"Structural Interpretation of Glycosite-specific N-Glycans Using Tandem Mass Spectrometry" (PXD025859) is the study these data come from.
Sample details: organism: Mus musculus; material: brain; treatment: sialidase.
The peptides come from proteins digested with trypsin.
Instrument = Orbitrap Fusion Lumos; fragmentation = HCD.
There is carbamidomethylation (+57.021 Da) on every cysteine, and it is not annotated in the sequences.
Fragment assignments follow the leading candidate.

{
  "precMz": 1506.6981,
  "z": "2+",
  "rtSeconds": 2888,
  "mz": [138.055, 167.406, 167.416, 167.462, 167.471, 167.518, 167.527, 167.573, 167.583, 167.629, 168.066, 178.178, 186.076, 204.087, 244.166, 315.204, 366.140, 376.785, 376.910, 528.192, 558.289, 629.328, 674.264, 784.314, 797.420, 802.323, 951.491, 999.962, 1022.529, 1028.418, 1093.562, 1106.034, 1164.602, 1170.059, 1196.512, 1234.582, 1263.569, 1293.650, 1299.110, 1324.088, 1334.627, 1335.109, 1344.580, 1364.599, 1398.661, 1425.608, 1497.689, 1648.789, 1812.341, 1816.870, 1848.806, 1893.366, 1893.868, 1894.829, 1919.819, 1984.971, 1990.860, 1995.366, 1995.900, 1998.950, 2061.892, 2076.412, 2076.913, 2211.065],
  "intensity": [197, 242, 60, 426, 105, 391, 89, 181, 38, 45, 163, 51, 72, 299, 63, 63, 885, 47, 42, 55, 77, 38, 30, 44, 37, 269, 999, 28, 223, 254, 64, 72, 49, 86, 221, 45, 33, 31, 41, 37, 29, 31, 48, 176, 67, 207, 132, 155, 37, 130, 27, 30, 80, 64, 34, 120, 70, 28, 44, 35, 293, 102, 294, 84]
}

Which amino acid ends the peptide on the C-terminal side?
Lysine, symbol K.

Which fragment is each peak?
244.166 → y2 +PK
315.204 → y3 +A
558.289 → y6 +GGE
629.328 → y7 +A
797.420 → y9 +PA
951.491 → y11 +PG
1022.529 → y12 +A
1093.562 → y13 +A
1164.602 → y14 +A
1293.650 → y15 +E
1648.789 → y18 +PEQ[Deamidated]
1816.870 → y20 +PA
1984.971 → y22 +PA
2211.065 → y24 +PE
1106.034 → y24²⁺
1170.059 → y25²⁺ +Q
1234.582 → y26²⁺ +E
1299.110 → y27²⁺ +E
1334.627 → y28²⁺ +A
1398.661 → y30²⁺ +GA
674.264 → b7
802.323 → b8 +Q
1028.418 → b10 +PE
1196.512 → b12 +PA
1364.599 → b14 +PA
1919.819 → b19
1990.860 → b20 +A
2061.892 → b21 +A
784.314 → b8-H2O
1497.689 → p-H2O²⁺

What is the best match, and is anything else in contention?
SEGAAEEQPEPAPAPEQ[Deamidated]EAAAPGPAAGGEAPK
Match probability: 95%

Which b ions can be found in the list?
b7, b8, b10, b12, b14, b19, b20 and b21.

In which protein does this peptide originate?
Brain acid soluble protein 1 (Basp1, Q91XV3, Mus musculus), residues 92 to 123.

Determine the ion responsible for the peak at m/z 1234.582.
That's y26²⁺ at m/z 1234.582, in other words the last 26 residues (EQPEPAPAPEQEAAAPGPAAGGEAPK), charge 2+.